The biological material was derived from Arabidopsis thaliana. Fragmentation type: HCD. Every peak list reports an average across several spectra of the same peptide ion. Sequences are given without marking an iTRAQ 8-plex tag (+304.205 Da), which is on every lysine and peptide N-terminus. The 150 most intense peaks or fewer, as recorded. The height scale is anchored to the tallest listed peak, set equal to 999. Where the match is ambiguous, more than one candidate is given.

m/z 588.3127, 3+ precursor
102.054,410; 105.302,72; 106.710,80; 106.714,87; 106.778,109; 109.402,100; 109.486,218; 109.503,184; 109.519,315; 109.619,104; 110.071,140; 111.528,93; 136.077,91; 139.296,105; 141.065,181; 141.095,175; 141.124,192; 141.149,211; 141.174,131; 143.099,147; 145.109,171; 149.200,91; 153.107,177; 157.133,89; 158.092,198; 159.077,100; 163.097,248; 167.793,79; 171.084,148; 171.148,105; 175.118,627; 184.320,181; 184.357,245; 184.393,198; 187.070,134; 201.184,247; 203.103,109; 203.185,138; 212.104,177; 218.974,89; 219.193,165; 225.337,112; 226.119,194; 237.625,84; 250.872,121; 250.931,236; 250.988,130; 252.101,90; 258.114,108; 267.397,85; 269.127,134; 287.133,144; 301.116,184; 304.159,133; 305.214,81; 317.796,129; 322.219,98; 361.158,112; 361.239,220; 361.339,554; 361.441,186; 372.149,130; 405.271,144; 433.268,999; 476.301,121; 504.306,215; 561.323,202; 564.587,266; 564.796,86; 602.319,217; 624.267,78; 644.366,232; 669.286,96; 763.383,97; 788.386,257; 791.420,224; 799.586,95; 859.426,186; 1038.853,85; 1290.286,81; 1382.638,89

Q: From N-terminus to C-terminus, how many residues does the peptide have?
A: It has 14 residues.

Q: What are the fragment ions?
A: 175.12 (y1 +R) | 304.16 (y2 +E) | 602.32 (y5 +NAL) | 788.39 (y7 +GE) | 859.43 (y8 +A) | 433.27 (b1 +Q) | 504.31 (b2 +A) | 561.32 (b3 +G) | 791.42 (b5 +TE) | 158.09 (y1-NH3) | 287.13 (y2-NH3) | 644.37 (b4-H2O) | 405.27 (a1) | 476.30 (a2) | 301.12 (int. GEN) | 372.15 (int. AGEN) | 102.05 (immonium E) | 305.21 (cleaved tag)

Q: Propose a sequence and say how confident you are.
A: QAGTELAGENALER (firm, 99%)

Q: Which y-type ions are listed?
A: y1, y2, y5, y7 and y8.